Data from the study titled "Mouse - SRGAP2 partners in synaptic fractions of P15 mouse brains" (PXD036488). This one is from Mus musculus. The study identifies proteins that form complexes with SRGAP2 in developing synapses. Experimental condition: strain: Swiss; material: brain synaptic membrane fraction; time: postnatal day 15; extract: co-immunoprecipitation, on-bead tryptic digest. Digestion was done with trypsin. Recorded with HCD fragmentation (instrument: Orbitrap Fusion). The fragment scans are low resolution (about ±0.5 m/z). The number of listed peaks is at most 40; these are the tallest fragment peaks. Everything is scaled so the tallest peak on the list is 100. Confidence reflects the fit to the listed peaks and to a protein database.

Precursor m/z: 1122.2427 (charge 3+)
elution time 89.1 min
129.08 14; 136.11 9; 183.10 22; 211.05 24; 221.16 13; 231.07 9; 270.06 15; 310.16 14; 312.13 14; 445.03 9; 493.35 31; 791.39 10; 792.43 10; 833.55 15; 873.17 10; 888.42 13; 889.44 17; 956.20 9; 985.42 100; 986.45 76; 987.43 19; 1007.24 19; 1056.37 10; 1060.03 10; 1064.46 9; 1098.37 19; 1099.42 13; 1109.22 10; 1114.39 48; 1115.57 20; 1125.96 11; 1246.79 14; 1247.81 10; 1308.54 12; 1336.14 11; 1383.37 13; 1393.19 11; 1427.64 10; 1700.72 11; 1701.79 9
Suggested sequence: EARFPGQNTLPGDGLFPLNNQLPPPSSTFPR, strong
Modifications: none; Formula: C152H230N42O45; Calculated monoisotopic mass: 3363.7000 Da; Explained intensity: 53%; Backbone bonds with an ion: 8 of 30; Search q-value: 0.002; Taxon: Mus musculus; Observed mass: 3363.706 Da
Assignments: 493.35 -> y9++, 791.39 -> y7, 888.42 -> y8, 956.20 -> b18++, 985.42 -> y9, 986.45 -> y9 isotope, 1098.37 -> y10, 1099.42 -> y10 isotope, 1114.39 -> b10, 1115.57 -> b10 isotope, 1125.96 -> y21++, 1336.14 -> b25++, 1700.72 -> b16, 1701.79 -> b16 isotope